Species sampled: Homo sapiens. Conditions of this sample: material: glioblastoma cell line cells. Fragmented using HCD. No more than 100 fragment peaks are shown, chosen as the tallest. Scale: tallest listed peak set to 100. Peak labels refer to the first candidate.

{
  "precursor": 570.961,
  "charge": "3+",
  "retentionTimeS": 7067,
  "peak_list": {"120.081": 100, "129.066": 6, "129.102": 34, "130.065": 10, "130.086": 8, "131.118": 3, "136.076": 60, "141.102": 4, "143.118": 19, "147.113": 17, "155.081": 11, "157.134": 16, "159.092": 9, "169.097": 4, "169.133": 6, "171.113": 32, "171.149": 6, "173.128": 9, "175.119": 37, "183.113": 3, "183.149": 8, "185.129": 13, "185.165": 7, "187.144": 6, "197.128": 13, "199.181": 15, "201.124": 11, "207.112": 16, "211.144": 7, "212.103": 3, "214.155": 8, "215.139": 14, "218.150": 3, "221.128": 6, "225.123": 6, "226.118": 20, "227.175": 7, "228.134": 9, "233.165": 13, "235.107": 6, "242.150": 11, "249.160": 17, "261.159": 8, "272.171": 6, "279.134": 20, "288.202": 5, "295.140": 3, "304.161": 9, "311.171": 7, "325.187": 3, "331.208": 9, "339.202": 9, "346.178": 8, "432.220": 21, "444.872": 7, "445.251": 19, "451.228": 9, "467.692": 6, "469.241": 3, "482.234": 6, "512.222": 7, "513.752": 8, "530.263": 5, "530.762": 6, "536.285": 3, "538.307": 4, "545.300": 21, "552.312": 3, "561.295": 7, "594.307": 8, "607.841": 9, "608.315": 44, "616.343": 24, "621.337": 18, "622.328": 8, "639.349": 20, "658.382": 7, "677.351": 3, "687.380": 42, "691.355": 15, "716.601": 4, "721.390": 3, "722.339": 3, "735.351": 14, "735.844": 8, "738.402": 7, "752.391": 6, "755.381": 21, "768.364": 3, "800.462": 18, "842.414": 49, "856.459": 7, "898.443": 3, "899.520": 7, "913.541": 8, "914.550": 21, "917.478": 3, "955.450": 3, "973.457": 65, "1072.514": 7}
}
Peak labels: 120.081 is Imm-F | 973.457 is y8 | 136.076 is Imm-Y | 842.414 is y7 | 608.315 is y5 | 175.119 is y1 | 171.113 is b2 | 755.381 is y6 | 639.349 is b7 | 143.118 is a2 | 445.251 is y4 | 621.337 is b7-H2O | 207.112 is internal-SF-CO | 155.081 is internal-GP | 201.124 is internal-TV | 173.128 is internal-TV-CO | 331.208 is y3 | 228.134 is internal-AVG | 1072.514 is y9 | 235.107 is internal-SF | 212.103 is internal-PN | 325.187 is internal-AVGP | 955.450 is y8-H2O | 183.113 is internal-TV-H2O | 721.390 is b8-NH3
Match: VAVGPNTVMSFYNGVR (prob. 0.99)
Backbone bonds with an ion: 9 of 15